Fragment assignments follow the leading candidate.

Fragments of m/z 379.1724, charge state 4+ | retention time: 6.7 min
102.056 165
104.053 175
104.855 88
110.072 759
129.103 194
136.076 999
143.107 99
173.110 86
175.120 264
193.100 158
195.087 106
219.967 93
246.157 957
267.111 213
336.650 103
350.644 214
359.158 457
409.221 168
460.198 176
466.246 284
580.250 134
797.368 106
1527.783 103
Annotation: y1 +R 175.120; y2 +A 246.157; y3 +Y 409.221; y4 +G 466.246; y7 +MAE 797.368; b2 +HE 267.111; b6 580.250; b7^2 +H 359.158; b9^2 +MA 460.198; b7-NH3^2 350.644; internal GH 195.087; immonium E 102.056; immonium M 104.053; immonium H 110.072; immonium Y 136.076
Rank 1: HEQGAGHMAEGYAR
P(correct): 99%
Formula: C62H92N22O21S | Calculated monoisotopic mass: 1512.6528 Da | Explained intensity: 85% | Backbone bonds with an ion: 8 of 13 | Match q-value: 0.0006 | Protein match: Acetolactate synthase catalytic subunit, mitochondrial (ILV2, P07342) | Position in protein: 138-151 | Species: Saccharomyces cerevisiae | Neutral mass: 1512.660 Da

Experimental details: Biological source: Saccharomyces cerevisiae. Conditions of this sample: material: mitochondria; genotype: wild type; method: Orbitrap Exploris 480, DDA positive mode. Enzyme used for proteolysis: trypsin. Fragmentation technique: HCD.